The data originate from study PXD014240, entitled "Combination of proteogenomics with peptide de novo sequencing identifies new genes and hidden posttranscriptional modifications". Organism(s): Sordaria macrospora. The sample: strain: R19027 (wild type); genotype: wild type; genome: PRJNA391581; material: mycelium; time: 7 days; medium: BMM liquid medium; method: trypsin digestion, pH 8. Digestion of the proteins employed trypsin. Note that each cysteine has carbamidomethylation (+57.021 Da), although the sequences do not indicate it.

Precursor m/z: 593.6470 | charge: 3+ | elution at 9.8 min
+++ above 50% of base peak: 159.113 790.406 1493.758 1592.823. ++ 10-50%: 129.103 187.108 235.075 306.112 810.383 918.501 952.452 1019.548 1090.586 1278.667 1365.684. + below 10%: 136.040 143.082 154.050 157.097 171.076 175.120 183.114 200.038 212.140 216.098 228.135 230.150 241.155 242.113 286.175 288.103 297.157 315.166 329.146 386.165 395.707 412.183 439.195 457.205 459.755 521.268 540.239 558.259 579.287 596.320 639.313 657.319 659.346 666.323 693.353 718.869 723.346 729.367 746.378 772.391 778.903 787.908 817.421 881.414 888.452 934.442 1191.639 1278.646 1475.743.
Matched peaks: {"y8": 790.406, "a2": 159.113, "y16": 1493.758, "y17": 1592.823, "b2": 187.108, "y10": 1019.548, "y11": 1090.586, "int. VG-CO": 129.103, "y9": 918.501, "y13": 1278.667, "y15(2+)": 718.869, "y16-H2O": 1475.743, "int. VG": 157.097, "y12": 1191.639, "int. TK": 230.150, "b3": 286.175, "y5": 521.268, "y17-H2O(2+)": 787.908, "y12(2+)": 596.320, "y8-H2O": 772.391, "y7": 693.353, "y1": 175.120, "int. VGA": 228.135, "y9(2+)": 459.755, "int. TK-H2O": 212.140, "y8(2+)": 395.707, "int. VGAS": 315.166, "int. GAS": 216.098}
Hits:
1. SVVGASSTATKPTASSATR (secure, 99%)
Bonds covered: 12 of 18 | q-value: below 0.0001 | Taxon: Sordaria macrospora